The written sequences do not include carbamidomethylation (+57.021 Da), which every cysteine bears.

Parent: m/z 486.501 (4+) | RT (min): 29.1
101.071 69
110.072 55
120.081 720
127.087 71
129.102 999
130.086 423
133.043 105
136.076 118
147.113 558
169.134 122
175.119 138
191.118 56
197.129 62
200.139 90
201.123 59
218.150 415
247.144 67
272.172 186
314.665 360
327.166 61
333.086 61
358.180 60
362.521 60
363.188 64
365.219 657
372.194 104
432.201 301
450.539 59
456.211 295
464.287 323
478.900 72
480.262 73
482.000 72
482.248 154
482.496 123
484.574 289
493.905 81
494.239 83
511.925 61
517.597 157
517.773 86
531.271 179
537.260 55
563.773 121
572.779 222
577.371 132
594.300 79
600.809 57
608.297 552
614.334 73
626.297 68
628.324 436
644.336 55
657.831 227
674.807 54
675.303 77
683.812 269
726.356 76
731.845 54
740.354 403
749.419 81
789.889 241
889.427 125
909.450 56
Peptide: SNRQKEYKCGDLVFAK
Estimated confidence: 0.99
Mods: only the fixed ones
Elemental formula: C84H135N25O26S
From protein: Hepatoma-derived growth factor (HDGF, P51858)
Position in protein: 4-19
Organism: Homo sapiens
Precursor neutral mass: 1941.975 Da
Peak identities: Q immonium = 101.071; F immonium = 120.081; y1-18 = 129.102; y1-17 = 130.086; C(cam) immonium = 133.043; Y immonium = 136.076; y1 = 147.113; y2-18 = 200.139; y2-17 = 201.123; y2 = 218.150; internal-VF = 247.144; internal-CGD = 333.086; b3 = 358.180; b6-18^2 = 363.188; y3 = 365.219; b6^2 = 372.194; b11^3 = 456.211; y4 = 464.287; parent-18^4 = 482.000; parent-17^4 = 482.248; parent-17^4 iso1 = 482.496; b12^3 = 493.905; b12^3 iso1 = 494.239; b8^2 = 517.773; y5 = 577.371; y10^2 = 600.809; b5 = 614.334; b10^2 = 626.297; b11-18^2 = 674.807; b11-17^2 = 675.303; b11^2 = 683.812; b6-17 = 726.356; b12-17^2 = 731.845; b12^2 = 740.354; y7 = 749.419; b13^2 = 789.889; y8 = 909.450

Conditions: The sample derives from Homo sapiens. Sample conditions: strain: K562; material: cytoplasmic fraction; extract: total protein; method: nanoLC-MS/MS Q Exactive Plus, data-dependent; fraction: unfractionated. The peptides come from proteins digested with trypsin. Fragmented using HCD.